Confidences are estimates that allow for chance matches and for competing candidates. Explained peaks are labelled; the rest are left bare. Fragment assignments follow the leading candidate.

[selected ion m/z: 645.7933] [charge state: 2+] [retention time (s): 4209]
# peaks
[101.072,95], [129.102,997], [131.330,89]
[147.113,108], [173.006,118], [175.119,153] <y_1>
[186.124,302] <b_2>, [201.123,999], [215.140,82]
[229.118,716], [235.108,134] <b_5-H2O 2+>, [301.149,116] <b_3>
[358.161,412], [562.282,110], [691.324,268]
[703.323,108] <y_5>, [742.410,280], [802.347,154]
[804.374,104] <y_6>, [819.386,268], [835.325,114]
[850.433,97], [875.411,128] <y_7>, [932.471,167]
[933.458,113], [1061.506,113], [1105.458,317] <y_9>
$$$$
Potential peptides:
#1 GKDDATMAYYR	secure, 99%
Modifications: none; Molecular formula: C55H83N15O19S; Error: +0.8 ppm; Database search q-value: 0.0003; Protein match: Pt17531-like protein (FCP3, B8CEQ3); Precursor neutral mass: 1289.572 Da; Order not shown by the fragments: G1-K2, M7-Y10

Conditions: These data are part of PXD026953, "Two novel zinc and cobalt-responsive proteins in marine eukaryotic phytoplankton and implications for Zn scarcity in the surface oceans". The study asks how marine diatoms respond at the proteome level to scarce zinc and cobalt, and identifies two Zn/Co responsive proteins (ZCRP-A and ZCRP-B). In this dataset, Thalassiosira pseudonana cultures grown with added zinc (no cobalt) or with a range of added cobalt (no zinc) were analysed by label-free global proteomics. The protease used was trypsin. These spectra were measured on Q Exactive.